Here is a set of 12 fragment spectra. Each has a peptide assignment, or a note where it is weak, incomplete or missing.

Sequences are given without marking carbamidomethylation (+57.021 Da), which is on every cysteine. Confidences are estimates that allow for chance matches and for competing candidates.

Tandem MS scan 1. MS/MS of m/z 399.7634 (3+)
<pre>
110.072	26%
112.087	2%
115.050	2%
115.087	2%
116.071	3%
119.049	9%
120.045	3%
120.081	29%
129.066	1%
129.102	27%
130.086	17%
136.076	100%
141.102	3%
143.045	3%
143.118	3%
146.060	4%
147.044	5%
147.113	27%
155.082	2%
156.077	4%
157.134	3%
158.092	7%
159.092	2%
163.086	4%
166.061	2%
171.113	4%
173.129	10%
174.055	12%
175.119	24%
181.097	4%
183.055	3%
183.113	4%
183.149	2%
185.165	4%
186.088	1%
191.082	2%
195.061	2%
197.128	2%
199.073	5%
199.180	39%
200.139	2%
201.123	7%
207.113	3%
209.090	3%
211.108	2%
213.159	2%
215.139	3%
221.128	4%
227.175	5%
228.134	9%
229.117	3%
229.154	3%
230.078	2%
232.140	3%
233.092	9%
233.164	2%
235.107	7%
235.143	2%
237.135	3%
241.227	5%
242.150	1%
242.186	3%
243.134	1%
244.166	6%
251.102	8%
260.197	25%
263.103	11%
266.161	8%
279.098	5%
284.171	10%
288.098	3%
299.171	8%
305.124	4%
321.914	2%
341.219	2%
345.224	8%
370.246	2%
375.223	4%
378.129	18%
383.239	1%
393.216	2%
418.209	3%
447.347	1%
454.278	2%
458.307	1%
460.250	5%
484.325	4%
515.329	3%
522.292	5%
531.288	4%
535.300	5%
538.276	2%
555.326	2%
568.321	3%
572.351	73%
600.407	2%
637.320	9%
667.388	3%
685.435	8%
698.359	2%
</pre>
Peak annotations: none made
Best candidate: unidentified

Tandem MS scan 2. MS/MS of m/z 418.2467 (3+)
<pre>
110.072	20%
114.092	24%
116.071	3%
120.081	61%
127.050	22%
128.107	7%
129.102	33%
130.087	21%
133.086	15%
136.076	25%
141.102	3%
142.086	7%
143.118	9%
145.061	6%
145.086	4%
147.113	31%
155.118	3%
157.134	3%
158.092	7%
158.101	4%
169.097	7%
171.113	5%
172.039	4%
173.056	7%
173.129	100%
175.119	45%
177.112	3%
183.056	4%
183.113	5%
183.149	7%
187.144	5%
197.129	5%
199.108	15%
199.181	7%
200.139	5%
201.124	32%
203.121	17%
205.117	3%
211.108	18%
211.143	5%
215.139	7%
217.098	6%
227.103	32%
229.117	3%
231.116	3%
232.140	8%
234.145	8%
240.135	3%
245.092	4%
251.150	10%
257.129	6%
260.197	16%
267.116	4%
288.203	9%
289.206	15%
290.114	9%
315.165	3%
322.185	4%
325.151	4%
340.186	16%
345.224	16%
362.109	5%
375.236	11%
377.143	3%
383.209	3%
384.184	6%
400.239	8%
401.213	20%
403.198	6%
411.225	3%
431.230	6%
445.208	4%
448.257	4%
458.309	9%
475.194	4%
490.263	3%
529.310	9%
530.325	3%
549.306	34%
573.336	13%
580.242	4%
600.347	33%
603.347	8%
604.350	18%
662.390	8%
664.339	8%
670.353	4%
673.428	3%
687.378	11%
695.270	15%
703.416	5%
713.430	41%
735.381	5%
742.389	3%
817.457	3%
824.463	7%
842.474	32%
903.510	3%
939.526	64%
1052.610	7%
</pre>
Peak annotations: none made
Best candidate: unassigned

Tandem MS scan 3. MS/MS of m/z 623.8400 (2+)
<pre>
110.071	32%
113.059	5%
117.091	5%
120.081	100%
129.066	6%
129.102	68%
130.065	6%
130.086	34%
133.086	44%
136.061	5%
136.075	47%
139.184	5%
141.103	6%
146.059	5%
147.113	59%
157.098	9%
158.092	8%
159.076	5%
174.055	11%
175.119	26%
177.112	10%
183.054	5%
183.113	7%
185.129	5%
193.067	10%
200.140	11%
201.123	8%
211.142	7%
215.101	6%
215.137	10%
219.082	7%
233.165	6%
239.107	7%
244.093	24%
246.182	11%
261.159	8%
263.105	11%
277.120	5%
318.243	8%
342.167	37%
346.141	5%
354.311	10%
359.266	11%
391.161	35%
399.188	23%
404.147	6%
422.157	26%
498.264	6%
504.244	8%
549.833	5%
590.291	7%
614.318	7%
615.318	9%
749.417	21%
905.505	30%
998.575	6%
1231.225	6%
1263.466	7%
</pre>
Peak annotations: none made
Best candidate: no reliable match

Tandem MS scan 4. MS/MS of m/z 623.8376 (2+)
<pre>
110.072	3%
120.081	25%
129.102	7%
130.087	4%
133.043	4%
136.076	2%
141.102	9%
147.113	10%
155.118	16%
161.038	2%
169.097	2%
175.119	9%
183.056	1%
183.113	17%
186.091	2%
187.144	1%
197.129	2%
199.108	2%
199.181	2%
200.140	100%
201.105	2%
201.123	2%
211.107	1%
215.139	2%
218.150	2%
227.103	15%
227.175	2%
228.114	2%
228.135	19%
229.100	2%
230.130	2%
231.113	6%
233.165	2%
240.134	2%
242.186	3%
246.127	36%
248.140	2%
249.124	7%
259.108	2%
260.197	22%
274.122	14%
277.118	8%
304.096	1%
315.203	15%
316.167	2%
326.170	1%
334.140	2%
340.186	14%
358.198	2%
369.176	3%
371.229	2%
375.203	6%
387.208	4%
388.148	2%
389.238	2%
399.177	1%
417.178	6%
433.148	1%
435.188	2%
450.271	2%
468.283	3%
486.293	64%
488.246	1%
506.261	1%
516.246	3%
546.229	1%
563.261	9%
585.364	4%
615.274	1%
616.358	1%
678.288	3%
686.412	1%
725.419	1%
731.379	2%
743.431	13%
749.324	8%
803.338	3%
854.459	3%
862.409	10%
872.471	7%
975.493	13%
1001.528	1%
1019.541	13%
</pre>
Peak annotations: 200.14 a2, 486.29 y4, 120.08 imm(F), 260.20 y2, 228.14 b2, 183.11 internal-TV-H2O, 227.10 internal-PE, 340.19 internal-PEL, 743.43 y7, 1019.54 y9, 147.11 y1, 277.12 internal-FE, 872.47 y8, 129.10 y1-H2O, 249.12 internal-FE-CO, 375.20 b3, 130.09 y1-NH3, 585.36 y5, 854.46 y8-H2O, 468.28 y4-H2O, 242.19 y2-H2O, 201.12 internal-TV, 199.11 internal-PE-CO, 197.13 internal-VP, 371.23 y3-H2O, 259.11 internal-FE-H2O, 435.19 internal-FEGT, 334.14 internal-FEG, 389.24 y3, 686.41 y6, 1001.53 y9-H2O, 725.42 y7-H2O, 326.17 internal-VPE, 211.11 b2-NH3
Best candidate: NIFEGTVPELK (confidence 95%) / NIFEGSLPELK (confidence 5%)
The evidence is split between these peptides.

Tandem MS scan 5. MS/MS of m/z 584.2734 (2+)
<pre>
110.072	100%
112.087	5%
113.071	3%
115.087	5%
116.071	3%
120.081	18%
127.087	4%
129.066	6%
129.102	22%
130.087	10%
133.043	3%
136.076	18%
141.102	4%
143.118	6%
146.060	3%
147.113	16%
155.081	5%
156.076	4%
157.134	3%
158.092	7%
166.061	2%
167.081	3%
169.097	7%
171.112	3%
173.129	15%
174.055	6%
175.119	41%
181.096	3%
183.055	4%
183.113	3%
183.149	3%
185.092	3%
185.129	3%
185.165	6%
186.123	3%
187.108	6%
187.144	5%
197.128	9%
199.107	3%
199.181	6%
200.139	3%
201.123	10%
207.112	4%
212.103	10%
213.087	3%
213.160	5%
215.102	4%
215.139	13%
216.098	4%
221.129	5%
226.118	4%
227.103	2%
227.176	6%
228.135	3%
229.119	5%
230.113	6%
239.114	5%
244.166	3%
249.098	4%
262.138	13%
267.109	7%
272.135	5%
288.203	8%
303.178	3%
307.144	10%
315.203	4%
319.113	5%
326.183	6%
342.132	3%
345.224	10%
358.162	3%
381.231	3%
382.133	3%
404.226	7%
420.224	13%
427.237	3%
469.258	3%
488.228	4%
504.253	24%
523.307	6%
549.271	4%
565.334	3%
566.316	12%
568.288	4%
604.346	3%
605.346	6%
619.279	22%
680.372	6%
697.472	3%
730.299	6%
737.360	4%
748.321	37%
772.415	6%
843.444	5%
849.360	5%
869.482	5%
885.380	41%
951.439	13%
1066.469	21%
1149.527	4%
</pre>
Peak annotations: none made
Best candidate: no peptide assigned

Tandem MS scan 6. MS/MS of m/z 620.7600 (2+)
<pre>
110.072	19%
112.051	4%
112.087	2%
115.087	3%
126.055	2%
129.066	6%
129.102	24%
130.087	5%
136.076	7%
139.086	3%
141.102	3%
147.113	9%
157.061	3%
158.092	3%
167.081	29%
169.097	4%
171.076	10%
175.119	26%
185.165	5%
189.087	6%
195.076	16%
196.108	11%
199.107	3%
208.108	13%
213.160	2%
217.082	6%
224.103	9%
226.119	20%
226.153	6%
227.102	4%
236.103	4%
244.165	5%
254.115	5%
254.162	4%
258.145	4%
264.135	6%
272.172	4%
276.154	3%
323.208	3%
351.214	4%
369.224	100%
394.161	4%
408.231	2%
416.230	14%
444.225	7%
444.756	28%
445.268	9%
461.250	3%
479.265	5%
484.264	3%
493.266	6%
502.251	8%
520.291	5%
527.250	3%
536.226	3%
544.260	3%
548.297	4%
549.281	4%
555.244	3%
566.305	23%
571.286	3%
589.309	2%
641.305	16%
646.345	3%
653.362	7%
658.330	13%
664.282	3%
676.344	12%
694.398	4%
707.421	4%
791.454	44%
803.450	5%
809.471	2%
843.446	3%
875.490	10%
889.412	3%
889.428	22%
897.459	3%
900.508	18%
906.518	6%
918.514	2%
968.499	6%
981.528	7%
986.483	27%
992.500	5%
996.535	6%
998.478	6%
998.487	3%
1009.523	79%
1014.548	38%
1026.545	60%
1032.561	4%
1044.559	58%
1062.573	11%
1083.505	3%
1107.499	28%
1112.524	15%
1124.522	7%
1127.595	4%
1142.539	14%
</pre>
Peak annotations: none made
Best candidate: not identified

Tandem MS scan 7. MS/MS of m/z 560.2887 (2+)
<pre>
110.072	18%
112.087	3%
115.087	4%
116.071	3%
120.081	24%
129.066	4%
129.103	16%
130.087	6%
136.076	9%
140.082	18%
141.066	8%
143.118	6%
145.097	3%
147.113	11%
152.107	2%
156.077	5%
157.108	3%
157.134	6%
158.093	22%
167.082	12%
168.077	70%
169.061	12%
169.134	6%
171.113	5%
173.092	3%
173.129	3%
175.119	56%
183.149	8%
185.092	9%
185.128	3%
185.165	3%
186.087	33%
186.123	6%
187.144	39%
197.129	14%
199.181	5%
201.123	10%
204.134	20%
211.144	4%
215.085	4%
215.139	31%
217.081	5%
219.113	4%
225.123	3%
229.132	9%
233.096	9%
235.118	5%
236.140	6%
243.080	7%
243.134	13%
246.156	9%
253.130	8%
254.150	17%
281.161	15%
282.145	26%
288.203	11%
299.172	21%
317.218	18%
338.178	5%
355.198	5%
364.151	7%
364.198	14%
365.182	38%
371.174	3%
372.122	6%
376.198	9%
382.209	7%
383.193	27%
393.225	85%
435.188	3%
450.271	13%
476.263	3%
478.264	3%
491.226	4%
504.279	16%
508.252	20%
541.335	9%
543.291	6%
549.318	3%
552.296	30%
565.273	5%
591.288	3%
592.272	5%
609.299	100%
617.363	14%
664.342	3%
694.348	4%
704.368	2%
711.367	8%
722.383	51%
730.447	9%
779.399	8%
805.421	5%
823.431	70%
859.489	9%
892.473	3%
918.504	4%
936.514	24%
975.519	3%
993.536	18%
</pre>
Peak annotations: 175.12 y1, 158.09 y1-NH3, 504.28 y4, 617.36 y5, 288.20 y2, 730.45 y6, 233.10 a2, 859.49 y7, 243.08 b2-H2O, 372.12 b3-H2O, 112.09 imm(R-NH3), 157.11 y1-H2O
Best candidate: EMELLSELR (confidence 90%)

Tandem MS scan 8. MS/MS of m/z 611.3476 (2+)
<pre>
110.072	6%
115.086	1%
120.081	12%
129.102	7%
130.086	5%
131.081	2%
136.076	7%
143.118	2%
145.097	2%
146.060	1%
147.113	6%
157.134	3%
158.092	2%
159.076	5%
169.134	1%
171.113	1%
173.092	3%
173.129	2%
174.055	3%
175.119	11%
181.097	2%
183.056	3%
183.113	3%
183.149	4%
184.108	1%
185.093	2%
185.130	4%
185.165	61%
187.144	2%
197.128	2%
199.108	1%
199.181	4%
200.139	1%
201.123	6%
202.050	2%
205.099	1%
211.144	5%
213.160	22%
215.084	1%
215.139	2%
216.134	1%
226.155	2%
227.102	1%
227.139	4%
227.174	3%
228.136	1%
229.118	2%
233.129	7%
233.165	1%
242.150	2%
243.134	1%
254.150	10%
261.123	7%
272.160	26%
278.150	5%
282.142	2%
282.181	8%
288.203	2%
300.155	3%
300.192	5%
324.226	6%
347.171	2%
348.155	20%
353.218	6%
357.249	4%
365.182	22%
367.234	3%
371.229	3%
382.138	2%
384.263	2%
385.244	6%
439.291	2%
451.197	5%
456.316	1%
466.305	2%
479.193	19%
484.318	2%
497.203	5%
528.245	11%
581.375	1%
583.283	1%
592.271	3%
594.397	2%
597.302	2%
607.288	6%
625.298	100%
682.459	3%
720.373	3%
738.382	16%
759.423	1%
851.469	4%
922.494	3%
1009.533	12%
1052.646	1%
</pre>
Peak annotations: 185.17 a2, 272.16 internal-SAL, 213.16 b2, 738.38 y7, 1009.53 y10, 254.15 internal-SAL-H2O, 282.18 b3-H2O, 129.10 y1-H2O, 136.08 imm(Y), 147.11 y1, 353.22 b4-H2O, 300.19 b3, 130.09 y1-NH3, 851.47 y8, 371.23 b4, 922.49 y9, 720.37 y7-H2O, 592.27 y6-H2O, 466.31 b5-H2O, 594.40 b6-H2O, 484.32 b5, 456.32 a5
Best candidate: LVSALKGAGDYK (confidence 55%) / other (confidence 45%)

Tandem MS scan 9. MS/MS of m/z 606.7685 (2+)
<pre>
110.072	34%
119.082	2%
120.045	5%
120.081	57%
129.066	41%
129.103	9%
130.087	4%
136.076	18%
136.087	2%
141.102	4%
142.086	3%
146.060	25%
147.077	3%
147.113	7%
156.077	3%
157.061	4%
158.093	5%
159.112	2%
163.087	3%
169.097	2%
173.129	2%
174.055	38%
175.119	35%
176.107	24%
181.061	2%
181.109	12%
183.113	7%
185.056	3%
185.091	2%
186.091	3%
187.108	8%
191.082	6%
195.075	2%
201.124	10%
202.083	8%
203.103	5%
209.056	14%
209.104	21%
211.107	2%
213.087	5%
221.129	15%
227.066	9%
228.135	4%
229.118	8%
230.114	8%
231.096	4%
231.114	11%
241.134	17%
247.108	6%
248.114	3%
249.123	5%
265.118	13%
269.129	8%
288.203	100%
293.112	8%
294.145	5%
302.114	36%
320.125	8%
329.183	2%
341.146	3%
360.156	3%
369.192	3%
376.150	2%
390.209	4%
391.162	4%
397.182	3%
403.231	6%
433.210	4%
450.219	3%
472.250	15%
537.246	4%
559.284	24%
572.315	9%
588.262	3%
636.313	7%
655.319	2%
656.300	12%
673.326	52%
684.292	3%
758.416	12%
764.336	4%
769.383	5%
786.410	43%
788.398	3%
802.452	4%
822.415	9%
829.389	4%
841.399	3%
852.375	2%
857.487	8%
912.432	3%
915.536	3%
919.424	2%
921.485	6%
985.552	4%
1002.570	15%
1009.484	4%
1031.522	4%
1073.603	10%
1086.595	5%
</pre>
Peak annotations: none made
Best candidate: unidentified

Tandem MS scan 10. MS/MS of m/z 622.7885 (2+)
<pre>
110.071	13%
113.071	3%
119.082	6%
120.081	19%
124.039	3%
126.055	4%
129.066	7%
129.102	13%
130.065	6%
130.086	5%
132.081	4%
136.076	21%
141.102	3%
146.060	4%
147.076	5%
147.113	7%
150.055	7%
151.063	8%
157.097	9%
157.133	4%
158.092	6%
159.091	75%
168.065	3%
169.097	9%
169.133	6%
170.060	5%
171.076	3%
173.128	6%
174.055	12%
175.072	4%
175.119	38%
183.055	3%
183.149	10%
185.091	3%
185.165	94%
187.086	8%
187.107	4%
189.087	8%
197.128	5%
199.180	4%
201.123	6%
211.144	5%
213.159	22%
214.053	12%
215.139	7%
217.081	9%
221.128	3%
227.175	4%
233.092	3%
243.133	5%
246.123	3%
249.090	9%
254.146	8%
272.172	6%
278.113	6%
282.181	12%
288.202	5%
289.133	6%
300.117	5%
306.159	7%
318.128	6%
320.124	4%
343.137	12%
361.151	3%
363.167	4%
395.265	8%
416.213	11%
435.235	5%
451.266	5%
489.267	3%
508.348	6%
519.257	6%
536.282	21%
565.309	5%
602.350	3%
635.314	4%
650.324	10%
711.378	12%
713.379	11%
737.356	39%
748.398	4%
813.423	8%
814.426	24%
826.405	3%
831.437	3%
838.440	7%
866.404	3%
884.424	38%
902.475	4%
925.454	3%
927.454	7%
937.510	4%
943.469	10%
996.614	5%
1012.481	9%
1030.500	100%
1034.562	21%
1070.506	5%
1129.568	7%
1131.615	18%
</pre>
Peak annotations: 159.09 imm(W), 737.36 y6, 175.12 y1, 884.42 y7, 536.28 y4, 136.08 imm(Y), 120.08 imm(F), 343.14 b3-H2O, 650.32 y5, 519.26 y4-NH3, 158.09 y1-NH3, 1070.51 y8, 147.08 a2, 175.07 b2, 361.15 b3
Best candidate: SSWFSNPYTR (confidence 95%)

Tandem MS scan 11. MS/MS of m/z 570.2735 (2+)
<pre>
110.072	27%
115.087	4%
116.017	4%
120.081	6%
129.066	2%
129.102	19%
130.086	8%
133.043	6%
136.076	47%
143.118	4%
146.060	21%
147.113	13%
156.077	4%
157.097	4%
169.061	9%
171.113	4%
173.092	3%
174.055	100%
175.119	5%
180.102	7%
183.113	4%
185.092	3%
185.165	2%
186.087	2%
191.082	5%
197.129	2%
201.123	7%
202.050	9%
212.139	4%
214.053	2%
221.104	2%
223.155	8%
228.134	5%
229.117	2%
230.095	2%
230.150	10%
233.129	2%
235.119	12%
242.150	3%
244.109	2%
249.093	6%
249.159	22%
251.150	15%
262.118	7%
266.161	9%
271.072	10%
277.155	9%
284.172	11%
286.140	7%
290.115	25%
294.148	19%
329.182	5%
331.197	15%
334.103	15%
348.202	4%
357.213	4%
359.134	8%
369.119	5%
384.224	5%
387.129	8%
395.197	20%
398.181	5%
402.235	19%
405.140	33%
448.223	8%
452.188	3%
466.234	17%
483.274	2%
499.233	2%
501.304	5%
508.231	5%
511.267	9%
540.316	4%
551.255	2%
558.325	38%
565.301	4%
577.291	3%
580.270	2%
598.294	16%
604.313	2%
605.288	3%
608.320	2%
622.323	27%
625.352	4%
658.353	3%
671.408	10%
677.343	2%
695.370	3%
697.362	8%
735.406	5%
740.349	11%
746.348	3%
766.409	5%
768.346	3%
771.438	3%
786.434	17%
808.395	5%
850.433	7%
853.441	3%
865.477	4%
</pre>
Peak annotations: none made
Best candidate: not identified

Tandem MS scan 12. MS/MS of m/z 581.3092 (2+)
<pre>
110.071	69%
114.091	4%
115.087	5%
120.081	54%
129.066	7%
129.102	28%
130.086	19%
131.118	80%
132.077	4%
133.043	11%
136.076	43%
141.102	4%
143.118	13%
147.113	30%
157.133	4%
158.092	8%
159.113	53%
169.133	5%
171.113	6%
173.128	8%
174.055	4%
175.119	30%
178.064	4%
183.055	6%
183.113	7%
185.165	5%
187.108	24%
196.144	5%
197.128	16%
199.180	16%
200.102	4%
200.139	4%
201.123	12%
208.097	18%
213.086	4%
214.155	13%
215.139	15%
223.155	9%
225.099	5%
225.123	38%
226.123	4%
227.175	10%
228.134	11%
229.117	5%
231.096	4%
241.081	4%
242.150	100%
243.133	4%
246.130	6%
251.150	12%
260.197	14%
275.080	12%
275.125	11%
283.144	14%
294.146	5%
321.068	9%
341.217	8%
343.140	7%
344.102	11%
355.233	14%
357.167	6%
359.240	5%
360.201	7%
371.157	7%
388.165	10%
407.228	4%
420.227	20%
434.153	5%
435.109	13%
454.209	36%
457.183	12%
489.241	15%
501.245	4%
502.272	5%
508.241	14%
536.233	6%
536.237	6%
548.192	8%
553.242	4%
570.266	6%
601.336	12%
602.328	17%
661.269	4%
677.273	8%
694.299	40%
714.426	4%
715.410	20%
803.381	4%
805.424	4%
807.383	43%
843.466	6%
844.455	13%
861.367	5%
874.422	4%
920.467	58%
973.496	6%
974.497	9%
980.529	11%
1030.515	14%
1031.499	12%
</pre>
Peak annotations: 242.15 b2, 920.47 y7, 807.38 y6, 694.30 y5, 225.12 b2-NH3, 147.11 y1, 129.10 y1-H2O, 420.23 y3, 130.09 y1-NH3, 355.23 b3, 260.20 y2, 435.11 internal-NCC, 214.16 a2, 1031.50 y8-NH3, 133.04 imm(C(cam)), 388.17 internal-LNC, 341.22 internal-LLN, 677.27 y5-NH3, 548.19 internal-LNCC, 434.15 internal-CCI, 501.25 internal-LLNC
Best candidate: LQLLNCCIK (confidence 95%)

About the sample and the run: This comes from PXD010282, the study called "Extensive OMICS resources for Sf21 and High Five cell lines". Species in the dataset: Spodoptera frugiperda and Trichoplusia ni. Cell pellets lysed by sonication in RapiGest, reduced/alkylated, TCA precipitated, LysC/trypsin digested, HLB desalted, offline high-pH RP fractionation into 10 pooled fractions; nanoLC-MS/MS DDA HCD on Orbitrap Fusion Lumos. For digestion, trypsin was used. Fragments with a clear isotope pattern were recalculated as singly charged ions.